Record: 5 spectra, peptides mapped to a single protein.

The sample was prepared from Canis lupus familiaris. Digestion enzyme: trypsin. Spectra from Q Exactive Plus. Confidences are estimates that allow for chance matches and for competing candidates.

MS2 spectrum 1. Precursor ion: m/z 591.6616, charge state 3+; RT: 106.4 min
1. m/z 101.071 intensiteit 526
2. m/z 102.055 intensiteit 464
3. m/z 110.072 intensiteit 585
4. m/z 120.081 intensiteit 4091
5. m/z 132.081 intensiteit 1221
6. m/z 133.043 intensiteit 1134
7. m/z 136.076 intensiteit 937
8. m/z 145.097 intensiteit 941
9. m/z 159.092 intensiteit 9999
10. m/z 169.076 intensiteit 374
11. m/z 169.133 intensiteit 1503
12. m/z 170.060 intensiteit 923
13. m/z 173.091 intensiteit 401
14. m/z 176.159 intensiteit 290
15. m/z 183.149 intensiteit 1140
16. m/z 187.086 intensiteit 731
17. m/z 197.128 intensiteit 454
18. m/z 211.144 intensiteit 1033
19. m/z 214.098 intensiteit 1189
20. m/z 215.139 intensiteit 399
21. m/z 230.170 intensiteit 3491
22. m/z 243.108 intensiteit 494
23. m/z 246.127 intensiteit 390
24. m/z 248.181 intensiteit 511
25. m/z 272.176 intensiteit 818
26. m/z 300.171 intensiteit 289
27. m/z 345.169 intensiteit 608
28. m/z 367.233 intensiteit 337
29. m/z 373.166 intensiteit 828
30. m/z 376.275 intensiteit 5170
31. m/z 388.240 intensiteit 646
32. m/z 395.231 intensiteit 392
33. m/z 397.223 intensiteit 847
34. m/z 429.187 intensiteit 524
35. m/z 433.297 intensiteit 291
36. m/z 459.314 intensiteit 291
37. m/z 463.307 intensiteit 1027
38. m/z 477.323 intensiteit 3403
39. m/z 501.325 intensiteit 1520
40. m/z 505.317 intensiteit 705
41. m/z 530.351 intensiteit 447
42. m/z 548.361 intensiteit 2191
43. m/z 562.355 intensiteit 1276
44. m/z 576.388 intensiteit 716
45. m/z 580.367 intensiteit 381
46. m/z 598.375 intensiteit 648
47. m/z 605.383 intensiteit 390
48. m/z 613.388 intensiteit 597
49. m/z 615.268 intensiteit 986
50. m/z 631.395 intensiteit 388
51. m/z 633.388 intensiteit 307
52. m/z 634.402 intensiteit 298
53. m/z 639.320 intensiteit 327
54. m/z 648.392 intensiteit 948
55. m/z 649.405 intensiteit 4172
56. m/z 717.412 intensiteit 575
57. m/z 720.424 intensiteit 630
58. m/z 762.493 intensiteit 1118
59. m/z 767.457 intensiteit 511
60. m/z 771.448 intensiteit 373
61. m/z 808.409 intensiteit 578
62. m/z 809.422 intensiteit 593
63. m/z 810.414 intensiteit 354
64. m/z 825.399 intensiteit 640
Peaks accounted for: 376.28 y1; 477.32 y2; 548.36 y3; 649.41 y4; 762.49 y5; 373.17 b2; 615.27 b5; 825.40 b7; 459.31 y2-H2O; 530.35 y3-H2O; 631.40 y4-H2O; 345.17 a2; 145.10 internal-TA-CO; 173.09 internal-TA; 183.15 internal-PL-CO; 197.13 internal-IT-H2O; 211.14 internal-PL; 215.14 internal-IT; 243.11 internal-GGQ; 272.18 internal-LW-CO; 300.17 internal-LW; 397.22 internal-PLW; 429.19 internal-WGGQ; 101.07 Q immonium; 159.09 W immonium; 230.17 cleaved tag
ID: WWGGQPLWITATK(tmt) [0.99]

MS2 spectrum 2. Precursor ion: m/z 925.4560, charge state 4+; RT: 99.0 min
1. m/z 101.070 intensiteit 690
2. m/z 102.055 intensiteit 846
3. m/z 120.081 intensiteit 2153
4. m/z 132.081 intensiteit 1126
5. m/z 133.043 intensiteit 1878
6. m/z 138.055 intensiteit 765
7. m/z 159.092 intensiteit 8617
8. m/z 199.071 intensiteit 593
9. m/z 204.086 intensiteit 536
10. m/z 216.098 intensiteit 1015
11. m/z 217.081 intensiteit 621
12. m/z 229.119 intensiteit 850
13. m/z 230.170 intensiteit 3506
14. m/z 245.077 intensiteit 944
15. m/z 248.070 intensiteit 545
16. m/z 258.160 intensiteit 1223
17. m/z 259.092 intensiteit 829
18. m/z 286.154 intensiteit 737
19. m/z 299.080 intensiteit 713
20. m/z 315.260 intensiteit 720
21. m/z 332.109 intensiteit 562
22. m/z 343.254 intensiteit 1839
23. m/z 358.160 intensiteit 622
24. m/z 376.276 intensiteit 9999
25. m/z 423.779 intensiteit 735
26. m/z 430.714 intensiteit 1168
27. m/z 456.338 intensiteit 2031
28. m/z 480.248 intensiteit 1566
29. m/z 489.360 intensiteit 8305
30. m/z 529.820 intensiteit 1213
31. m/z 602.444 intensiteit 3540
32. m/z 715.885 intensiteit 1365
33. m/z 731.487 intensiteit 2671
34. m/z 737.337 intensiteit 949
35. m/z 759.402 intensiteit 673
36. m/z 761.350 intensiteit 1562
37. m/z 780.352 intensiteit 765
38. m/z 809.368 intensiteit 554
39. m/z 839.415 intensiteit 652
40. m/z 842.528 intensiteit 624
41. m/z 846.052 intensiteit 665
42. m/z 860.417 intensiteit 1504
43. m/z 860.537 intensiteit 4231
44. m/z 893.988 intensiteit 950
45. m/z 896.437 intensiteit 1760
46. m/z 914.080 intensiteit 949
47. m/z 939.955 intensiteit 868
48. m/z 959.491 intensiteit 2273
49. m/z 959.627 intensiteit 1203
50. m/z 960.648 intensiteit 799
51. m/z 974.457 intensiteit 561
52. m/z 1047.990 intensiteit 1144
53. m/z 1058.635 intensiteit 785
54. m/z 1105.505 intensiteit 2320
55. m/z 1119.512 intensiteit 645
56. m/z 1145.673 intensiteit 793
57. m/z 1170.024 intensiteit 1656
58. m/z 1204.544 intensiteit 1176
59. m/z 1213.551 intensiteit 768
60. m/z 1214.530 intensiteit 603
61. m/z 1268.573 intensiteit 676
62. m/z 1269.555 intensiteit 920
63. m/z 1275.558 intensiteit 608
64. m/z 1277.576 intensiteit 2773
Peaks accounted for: 376.28 y1; 489.36 y2; 602.44 y3; 731.49 y4; 860.54 y5; 1145.67 y7; 343.25 b1; 456.34 b2; 423.78 b5++; 1058.64 b7; 529.82 b7++; 715.89 b10++; 759.40 b11++; 839.42 b12++; 896.44 b13++; 939.96 b14++; 1047.99 b16++; 1105.51 b17++; 737.34 b17+++; 1170.02 b18++; 780.35 b18+++; 1213.55 b19++; 809.37 b19+++; 1277.58 b20++; 914.08 b21+++; 974.46 b15-H2O++; 1204.54 b19-H2O++; 1268.57 b20-H2O++; 315.26 a1; 199.07 internal-ES-H2O; 216.10 internal-SQ; 217.08 internal-ES; 229.12 internal-VE; 245.08 internal-ED; 248.07 internal-SC(cam); 258.16 internal-WV-CO; 259.09 internal-EE; 286.15 internal-WV; 332.11 internal-SED; 358.16 internal-VEE; 101.07 Q immonium; 102.06 E immonium; 133.04 C(cam) immonium; 159.09 W immonium; 230.17 cleaved tag
ID: (tmt)-ILPHRPDNEESC(cam)NSSEDESQWVEELIK(tmt) [0.99]

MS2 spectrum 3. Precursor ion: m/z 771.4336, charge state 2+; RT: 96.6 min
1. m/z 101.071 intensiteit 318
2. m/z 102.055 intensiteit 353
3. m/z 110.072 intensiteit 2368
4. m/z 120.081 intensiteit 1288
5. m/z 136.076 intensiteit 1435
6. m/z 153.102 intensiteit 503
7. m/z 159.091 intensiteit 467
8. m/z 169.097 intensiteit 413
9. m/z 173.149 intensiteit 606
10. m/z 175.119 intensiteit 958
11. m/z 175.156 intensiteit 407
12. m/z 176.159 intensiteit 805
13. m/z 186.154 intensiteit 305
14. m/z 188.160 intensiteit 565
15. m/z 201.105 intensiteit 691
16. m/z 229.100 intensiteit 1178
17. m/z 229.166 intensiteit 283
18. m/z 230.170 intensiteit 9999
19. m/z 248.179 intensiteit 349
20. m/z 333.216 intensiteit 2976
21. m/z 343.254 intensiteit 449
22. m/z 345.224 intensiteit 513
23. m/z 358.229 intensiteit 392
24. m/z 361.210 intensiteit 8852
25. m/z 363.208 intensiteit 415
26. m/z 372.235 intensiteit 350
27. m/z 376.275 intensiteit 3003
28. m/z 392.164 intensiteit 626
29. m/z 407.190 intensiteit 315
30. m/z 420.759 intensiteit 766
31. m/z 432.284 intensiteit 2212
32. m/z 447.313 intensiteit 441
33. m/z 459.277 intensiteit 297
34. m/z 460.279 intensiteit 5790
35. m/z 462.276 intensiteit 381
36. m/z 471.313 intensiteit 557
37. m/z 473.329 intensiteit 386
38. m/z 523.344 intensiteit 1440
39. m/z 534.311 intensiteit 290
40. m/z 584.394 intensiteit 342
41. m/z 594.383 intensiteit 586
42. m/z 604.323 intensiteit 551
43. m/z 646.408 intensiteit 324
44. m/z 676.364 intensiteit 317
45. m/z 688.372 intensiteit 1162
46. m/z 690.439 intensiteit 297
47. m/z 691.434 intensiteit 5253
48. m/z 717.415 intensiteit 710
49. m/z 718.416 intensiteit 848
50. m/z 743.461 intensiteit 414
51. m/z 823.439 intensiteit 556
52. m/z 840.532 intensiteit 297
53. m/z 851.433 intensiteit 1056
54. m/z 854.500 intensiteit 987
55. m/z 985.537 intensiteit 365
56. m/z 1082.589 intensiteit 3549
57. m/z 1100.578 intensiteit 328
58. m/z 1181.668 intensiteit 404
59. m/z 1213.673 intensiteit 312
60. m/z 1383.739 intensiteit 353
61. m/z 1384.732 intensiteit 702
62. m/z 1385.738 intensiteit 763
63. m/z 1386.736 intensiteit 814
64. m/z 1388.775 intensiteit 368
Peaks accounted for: 376.28 y1; 523.34 y2; 594.38 y3; 691.43 y4; 854.50 y5; 985.54 y6; 1082.59 y7; 1181.67 y8; 361.21 b1; 460.28 b2; 688.37 b4; 851.43 b5; 333.22 a1; 432.28 a2; 823.44 a5; 169.10 internal-PA; 201.11 internal-PM-CO; 229.10 internal-PM; 392.16 internal-PMY; 120.08 F immonium; 136.08 Y immonium; 230.17 cleaved tag
ID: (tmt)-MVPMYPAFK(tmt) [0.99]

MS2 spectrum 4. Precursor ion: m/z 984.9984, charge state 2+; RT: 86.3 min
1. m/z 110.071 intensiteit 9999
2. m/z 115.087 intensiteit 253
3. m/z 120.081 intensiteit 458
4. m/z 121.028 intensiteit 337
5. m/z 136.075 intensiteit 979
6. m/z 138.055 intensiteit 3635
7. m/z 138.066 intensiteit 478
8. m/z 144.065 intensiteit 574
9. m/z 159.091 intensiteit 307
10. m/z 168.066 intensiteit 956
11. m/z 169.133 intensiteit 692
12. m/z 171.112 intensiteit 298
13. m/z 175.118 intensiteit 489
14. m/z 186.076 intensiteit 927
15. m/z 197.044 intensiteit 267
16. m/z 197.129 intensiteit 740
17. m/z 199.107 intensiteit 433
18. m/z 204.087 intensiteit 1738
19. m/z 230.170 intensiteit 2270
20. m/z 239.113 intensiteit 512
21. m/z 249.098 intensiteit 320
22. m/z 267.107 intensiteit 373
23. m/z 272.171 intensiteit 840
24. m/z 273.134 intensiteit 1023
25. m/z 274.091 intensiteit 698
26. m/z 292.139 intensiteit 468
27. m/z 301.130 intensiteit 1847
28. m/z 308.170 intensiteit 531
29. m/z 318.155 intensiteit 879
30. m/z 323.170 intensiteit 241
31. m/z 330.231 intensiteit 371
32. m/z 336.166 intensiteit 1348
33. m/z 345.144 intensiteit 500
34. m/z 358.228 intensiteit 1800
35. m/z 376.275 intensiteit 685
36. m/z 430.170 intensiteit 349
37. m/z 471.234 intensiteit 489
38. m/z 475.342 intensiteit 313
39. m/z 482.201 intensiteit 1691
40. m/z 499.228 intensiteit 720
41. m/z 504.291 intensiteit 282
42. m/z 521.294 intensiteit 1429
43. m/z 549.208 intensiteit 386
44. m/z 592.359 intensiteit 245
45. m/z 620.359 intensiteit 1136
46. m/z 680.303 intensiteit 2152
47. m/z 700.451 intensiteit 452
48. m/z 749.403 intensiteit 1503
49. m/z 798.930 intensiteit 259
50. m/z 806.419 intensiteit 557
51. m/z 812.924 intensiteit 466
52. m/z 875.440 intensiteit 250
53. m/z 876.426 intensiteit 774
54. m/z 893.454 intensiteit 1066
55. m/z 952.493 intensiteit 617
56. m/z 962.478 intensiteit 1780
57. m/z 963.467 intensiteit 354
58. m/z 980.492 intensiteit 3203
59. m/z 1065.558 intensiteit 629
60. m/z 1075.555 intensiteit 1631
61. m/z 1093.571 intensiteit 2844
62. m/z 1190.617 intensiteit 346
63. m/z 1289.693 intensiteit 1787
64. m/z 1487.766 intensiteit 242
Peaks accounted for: 345.14 y2; 482.20 y3; 680.30 y5; 876.43 y7; 358.23 b1; 521.29 b2; 620.36 b3; 749.40 b4; 806.42 b5; 893.45 b6; 980.49 b7; 1093.57 b8; 1190.62 b9; 1289.69 b10; 812.92 b13++; 875.44 b6-H2O; 962.48 b7-H2O; 963.47 b7-NH3; 1075.56 b8-H2O; 330.23 a1; 592.36 a3; 952.49 a7; 169.13 internal-PV-CO; 171.11 internal-PT-CO; 197.13 internal-PV; 199.11 internal-PT; 239.11 internal-TH; 273.13 internal-HY-CO; 301.13 internal-HY; 318.16 internal-PTH-H2O; 336.17 internal-PTH; 499.23 internal-PTHY; 110.07 H immonium; 136.08 Y immonium; 230.17 cleaved tag
ID: (tmt)-QYVEGSSIPVPTHYY [0.99]

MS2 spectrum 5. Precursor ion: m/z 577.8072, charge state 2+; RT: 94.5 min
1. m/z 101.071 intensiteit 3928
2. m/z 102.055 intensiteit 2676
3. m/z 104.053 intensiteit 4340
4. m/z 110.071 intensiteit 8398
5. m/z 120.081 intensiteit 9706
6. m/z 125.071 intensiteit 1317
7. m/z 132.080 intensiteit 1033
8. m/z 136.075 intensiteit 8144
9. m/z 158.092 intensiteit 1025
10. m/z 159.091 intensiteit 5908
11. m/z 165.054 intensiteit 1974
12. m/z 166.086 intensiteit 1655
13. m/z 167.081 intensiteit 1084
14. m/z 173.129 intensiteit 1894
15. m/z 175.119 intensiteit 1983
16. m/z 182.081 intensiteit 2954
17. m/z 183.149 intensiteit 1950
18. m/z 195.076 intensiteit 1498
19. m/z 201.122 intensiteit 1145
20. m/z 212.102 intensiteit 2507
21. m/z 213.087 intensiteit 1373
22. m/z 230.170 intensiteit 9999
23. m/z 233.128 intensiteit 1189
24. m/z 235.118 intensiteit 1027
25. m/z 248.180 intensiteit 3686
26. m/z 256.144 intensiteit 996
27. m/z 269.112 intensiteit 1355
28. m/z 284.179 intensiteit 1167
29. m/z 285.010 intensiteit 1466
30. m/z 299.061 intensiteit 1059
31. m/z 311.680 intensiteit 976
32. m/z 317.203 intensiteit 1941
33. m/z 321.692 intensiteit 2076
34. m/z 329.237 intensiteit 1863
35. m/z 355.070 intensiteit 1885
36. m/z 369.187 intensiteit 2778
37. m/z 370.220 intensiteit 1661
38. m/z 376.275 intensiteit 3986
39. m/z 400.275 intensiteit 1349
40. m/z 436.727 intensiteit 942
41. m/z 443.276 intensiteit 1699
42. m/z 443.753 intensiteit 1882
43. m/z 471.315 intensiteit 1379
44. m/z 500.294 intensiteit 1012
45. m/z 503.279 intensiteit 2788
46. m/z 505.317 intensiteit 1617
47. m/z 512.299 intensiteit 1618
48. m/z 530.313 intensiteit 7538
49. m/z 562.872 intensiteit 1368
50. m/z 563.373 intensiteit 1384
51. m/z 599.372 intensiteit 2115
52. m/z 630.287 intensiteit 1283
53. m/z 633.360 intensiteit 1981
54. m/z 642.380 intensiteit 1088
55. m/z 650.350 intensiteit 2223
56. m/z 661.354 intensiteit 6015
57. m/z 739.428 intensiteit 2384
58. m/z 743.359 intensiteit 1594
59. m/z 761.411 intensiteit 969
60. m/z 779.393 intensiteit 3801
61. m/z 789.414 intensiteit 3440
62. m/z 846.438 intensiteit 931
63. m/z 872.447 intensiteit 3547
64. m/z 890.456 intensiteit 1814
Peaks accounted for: 166.09 y1; 329.24 b1; 443.28 b2; 530.31 b3; 661.35 b4; 789.41 b5; 890.46 b6; 512.30 b3-H2O; 872.45 b6-H2O; 633.36 a4; 101.07 Q immonium; 104.05 M immonium; 120.08 F immonium; 230.17 cleaved tag
ID: (tmt)-VNSMQTVF [0.99]

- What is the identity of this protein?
  Autotaxin (ENPP2, A0A8C0YTW1).

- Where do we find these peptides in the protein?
  WWGGQPLWITATK (349-361), VNSMQTVF (628-635), MVPMYPAFK (874-882), QYVEGSSIPVPTHYY (927-941), ILPHRPDNEESCNSSEDESQWVEELIK (967-993).

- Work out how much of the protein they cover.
  The protein has 1035 residues and they cover 72 of them (7%).